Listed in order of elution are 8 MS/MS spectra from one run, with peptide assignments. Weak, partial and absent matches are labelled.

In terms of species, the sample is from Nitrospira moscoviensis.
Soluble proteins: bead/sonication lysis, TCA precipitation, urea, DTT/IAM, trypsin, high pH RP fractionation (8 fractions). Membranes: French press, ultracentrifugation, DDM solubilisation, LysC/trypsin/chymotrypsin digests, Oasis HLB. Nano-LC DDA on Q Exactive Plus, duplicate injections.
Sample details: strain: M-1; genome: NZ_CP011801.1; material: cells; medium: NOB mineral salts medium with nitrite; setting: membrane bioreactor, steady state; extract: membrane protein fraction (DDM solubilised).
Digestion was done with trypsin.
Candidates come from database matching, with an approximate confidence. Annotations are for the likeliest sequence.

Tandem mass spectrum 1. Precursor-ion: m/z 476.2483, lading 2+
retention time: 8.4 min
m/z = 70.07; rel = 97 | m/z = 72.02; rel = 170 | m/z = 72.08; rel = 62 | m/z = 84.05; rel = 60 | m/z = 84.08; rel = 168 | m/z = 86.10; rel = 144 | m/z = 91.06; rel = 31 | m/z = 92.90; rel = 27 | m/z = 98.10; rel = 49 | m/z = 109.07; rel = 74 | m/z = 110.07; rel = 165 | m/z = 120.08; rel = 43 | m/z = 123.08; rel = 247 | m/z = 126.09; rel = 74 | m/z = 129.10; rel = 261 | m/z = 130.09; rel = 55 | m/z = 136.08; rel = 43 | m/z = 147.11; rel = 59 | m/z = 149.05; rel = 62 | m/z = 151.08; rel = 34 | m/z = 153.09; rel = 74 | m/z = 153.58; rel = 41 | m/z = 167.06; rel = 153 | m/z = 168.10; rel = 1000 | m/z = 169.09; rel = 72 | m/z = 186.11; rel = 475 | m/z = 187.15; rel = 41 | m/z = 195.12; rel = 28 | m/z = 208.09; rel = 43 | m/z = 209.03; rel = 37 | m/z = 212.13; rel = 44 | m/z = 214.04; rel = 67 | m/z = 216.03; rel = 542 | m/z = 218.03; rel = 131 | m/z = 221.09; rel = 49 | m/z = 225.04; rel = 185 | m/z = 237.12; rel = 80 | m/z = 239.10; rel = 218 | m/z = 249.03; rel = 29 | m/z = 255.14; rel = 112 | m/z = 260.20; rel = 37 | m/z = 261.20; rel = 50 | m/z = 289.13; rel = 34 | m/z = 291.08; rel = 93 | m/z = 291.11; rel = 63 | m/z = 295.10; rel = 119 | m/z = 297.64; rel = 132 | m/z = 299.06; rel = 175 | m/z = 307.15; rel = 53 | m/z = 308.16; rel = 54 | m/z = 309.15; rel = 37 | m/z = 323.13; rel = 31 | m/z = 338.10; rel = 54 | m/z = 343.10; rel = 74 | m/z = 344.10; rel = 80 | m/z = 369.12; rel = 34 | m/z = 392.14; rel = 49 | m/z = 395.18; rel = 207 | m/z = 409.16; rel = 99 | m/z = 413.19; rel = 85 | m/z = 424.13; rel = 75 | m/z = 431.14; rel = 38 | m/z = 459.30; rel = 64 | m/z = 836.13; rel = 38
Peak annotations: none made
Hits: no reliable match

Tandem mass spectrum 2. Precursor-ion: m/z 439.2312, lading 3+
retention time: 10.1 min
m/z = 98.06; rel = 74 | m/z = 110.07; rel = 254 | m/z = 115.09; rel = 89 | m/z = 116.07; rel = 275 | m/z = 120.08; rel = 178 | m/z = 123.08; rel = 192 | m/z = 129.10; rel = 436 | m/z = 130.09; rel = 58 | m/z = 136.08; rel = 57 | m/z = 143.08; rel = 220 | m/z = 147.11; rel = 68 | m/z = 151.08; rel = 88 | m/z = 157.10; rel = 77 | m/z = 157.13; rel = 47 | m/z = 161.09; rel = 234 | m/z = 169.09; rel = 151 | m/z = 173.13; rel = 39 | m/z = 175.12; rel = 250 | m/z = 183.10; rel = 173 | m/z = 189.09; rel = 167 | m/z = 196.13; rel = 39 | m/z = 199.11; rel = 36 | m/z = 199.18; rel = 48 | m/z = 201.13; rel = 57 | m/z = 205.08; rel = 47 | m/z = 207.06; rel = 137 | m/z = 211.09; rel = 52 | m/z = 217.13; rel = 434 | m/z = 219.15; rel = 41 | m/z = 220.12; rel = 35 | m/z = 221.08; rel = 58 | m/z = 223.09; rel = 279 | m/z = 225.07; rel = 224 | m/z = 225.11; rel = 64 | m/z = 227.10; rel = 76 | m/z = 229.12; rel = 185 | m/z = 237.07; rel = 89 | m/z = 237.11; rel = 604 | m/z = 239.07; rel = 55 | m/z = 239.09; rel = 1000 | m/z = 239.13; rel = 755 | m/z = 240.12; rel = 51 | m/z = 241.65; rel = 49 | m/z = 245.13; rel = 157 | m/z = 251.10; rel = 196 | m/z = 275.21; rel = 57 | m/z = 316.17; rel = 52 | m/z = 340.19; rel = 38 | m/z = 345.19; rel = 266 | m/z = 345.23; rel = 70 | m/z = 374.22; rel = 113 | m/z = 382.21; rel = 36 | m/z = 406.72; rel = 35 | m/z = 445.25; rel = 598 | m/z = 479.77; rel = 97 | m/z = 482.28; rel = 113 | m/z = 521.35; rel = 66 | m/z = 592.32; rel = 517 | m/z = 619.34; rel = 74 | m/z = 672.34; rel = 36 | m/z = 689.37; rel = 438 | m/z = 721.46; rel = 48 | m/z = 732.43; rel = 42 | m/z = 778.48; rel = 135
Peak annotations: none made
Hits: unknown

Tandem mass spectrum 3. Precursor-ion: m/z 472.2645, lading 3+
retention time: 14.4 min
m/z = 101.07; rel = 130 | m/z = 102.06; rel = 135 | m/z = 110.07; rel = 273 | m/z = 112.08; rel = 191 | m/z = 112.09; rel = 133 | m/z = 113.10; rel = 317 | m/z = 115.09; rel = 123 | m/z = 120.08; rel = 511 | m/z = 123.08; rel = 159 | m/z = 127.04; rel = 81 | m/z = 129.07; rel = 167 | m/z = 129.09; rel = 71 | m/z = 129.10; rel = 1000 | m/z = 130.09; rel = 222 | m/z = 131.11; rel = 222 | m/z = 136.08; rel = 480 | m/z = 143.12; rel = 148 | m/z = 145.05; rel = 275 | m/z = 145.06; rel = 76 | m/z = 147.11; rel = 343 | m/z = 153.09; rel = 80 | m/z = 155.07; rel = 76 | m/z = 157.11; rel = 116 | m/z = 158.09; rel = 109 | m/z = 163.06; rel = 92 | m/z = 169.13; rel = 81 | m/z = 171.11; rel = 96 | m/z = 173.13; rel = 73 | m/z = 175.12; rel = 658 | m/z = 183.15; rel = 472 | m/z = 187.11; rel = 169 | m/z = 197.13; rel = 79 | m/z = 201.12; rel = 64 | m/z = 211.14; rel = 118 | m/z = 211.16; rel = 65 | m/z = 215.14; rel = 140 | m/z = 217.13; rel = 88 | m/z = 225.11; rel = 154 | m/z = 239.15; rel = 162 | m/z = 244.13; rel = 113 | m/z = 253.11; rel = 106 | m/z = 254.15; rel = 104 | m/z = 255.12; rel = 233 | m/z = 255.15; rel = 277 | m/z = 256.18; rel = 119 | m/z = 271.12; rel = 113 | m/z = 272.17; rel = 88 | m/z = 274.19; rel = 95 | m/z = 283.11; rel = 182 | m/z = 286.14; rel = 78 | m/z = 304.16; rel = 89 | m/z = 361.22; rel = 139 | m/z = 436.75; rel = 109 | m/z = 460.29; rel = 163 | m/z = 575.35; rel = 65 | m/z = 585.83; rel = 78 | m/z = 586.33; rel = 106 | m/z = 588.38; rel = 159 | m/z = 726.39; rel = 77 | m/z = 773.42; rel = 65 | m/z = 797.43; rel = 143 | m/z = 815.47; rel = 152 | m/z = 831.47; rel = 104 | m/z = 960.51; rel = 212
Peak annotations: none made
Hits: none found

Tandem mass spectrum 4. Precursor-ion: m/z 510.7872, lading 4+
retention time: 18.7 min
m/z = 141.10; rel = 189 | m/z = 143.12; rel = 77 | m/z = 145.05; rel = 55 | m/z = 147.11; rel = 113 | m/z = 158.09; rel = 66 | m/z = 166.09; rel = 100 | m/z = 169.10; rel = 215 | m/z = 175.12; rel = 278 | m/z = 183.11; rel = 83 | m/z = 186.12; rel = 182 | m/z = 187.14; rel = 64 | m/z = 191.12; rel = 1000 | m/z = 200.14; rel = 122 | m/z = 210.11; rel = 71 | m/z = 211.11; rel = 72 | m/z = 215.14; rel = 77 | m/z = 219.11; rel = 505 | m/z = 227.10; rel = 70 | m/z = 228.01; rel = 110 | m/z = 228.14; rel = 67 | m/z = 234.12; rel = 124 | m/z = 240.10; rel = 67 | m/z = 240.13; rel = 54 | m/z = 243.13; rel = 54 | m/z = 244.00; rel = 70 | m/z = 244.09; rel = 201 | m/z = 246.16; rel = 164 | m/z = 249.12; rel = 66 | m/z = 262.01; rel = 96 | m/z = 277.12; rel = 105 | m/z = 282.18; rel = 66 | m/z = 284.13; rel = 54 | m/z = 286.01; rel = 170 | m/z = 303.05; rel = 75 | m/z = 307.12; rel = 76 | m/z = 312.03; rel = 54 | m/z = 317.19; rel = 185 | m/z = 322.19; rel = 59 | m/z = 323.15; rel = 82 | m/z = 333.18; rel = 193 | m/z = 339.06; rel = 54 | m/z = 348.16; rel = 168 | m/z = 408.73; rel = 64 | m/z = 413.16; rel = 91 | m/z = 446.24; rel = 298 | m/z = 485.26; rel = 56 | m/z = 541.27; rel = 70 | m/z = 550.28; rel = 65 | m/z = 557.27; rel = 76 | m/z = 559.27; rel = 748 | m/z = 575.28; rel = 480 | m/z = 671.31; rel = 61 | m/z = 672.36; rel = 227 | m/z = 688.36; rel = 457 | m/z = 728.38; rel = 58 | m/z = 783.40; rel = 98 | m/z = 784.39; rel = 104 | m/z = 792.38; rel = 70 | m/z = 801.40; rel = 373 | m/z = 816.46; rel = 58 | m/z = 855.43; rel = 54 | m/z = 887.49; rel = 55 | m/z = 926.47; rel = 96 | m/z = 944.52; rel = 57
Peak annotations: none made
Hits: not identified

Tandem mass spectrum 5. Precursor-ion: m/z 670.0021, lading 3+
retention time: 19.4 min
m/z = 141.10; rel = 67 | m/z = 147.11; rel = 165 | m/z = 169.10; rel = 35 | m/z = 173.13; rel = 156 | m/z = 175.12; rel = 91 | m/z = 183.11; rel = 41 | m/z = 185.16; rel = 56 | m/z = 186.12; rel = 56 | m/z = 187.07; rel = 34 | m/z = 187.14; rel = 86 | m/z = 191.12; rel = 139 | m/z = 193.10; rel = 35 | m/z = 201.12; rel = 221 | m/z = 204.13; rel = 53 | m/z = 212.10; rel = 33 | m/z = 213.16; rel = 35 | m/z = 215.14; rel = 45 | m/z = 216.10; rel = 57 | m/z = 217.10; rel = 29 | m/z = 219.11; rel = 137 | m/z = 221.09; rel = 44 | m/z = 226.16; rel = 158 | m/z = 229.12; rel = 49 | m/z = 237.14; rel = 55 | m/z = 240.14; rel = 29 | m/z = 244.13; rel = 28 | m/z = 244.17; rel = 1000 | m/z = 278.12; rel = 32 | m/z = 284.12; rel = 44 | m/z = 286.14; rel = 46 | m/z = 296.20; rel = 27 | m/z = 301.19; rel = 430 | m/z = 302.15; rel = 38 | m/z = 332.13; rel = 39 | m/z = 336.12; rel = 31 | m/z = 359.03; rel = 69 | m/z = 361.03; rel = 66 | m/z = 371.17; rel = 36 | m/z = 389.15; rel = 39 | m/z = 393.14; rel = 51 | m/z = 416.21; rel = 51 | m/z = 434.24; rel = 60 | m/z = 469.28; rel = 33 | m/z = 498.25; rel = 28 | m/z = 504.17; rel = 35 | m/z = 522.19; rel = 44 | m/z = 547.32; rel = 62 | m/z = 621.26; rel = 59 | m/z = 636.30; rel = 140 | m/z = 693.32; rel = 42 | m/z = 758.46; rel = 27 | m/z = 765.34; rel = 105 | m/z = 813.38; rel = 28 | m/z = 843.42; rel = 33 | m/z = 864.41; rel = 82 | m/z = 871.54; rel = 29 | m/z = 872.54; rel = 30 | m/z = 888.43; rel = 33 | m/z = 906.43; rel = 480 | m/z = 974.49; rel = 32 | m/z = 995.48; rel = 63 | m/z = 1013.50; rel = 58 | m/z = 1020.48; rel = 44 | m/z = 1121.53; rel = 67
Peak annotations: none made
Hits: none found

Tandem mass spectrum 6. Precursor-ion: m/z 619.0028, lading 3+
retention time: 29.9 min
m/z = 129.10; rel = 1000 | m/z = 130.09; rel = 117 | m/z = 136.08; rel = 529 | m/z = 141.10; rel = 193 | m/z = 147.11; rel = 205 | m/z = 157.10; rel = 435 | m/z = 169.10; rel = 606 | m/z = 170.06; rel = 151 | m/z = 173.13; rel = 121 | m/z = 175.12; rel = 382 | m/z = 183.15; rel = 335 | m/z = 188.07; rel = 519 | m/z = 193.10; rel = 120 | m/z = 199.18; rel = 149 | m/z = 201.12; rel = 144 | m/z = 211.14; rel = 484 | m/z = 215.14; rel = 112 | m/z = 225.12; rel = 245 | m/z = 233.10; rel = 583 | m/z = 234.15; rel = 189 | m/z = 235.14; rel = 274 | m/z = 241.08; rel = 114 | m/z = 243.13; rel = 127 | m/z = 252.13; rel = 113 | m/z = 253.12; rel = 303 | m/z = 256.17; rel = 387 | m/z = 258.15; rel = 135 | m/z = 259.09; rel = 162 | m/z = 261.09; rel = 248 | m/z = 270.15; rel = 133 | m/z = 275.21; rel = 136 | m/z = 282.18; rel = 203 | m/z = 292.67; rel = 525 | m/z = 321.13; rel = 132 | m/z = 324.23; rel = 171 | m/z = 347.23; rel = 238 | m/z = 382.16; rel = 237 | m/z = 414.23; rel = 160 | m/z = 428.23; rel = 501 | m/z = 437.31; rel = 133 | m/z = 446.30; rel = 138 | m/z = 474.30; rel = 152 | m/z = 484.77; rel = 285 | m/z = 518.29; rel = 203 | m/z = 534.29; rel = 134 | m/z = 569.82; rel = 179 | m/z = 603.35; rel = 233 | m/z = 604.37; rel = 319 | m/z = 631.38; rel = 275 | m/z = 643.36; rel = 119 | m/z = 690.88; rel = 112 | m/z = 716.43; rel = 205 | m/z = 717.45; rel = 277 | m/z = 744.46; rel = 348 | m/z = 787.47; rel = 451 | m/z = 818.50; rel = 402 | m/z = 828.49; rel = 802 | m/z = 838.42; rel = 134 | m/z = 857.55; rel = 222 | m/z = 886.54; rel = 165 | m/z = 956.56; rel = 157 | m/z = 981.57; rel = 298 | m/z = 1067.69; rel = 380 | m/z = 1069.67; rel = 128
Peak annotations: none made
Hits: unidentified
Some peaks fit a peptide that may have been co-isolated: GVVYTLSAVLSK/2 at m/z 618.87, with 147.11 y1+; 157.10 b2+; 234.15 y2+; 256.17 b3+; 347.23 y3+; 446.30 y4+; 604.37 y6+; 717.45 y7+; 818.50 y8+; 981.57 y9+

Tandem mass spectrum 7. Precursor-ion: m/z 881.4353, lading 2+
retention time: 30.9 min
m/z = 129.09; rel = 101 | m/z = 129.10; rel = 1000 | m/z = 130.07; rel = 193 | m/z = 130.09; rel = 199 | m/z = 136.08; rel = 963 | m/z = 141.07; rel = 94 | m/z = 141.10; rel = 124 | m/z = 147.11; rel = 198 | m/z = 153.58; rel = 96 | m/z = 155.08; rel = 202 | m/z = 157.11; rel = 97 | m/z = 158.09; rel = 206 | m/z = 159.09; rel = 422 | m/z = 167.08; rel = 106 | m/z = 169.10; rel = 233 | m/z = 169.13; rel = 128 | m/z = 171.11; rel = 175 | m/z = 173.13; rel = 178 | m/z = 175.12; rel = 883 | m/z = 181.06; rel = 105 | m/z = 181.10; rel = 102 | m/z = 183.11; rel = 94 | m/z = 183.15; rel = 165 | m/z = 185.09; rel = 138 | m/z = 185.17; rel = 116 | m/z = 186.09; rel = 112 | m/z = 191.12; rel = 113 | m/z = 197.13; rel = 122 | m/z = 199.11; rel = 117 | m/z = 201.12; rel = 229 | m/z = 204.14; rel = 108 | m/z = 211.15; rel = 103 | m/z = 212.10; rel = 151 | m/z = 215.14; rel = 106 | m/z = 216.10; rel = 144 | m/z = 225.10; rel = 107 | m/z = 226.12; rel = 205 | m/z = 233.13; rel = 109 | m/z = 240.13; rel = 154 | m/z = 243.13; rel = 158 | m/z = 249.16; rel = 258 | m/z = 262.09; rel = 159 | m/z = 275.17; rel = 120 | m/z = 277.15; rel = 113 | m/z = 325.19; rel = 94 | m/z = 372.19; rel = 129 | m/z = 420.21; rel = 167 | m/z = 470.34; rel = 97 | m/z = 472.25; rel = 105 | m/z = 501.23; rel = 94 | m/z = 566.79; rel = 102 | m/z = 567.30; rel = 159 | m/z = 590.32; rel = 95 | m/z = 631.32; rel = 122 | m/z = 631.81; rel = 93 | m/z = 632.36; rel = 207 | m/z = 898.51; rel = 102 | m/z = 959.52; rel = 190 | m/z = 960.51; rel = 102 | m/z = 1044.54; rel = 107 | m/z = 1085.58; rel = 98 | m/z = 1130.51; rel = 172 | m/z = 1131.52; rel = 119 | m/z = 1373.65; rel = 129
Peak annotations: 175.12 y1+ +R; 632.36 y5+; 566.79 y10++; 631.32 y11++ +E; 372.19 b3+ +[Gln->pyro-Glu]-QFI; 501.23 b4+ +E; 1130.51 b10+; 157.11 y1-H2O+; 158.09 y1-NH3+; 1044.54 y9-NH3+; 1373.65 y12-NH3+; 159.09 immonium W
Hits:
1) [Gln->pyro-Glu]-QFIEEAGTRDVTAWR, probability 70%
2) none of these, probability 30%

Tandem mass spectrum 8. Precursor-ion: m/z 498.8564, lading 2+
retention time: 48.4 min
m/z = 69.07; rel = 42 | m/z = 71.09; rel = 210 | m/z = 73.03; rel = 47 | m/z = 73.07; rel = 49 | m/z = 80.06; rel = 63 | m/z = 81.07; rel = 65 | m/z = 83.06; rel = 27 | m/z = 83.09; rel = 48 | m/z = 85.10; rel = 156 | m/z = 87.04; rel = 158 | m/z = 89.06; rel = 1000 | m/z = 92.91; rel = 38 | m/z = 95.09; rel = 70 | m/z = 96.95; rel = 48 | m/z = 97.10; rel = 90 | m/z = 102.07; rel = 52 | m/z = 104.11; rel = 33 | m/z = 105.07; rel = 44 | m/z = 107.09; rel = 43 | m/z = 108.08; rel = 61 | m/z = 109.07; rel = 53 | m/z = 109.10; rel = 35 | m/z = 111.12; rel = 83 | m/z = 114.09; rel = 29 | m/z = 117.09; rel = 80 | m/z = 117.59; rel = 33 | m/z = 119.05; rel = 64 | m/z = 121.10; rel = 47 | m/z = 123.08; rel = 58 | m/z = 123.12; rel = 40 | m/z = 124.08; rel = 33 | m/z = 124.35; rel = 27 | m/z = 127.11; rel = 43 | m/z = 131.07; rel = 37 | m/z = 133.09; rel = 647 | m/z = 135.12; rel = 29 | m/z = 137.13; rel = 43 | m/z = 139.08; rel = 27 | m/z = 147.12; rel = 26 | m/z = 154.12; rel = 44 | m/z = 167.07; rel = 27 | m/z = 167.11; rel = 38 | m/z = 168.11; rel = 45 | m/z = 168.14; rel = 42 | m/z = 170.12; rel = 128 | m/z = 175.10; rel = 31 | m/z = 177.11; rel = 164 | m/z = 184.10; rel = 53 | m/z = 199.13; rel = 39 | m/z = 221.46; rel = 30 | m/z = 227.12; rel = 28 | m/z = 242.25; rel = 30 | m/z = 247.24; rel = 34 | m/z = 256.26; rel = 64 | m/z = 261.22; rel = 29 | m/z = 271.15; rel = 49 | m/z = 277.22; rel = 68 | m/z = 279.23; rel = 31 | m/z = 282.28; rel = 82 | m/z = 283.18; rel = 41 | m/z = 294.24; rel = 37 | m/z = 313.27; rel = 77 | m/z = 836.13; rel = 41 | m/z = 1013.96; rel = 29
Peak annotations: none made
Hits: none found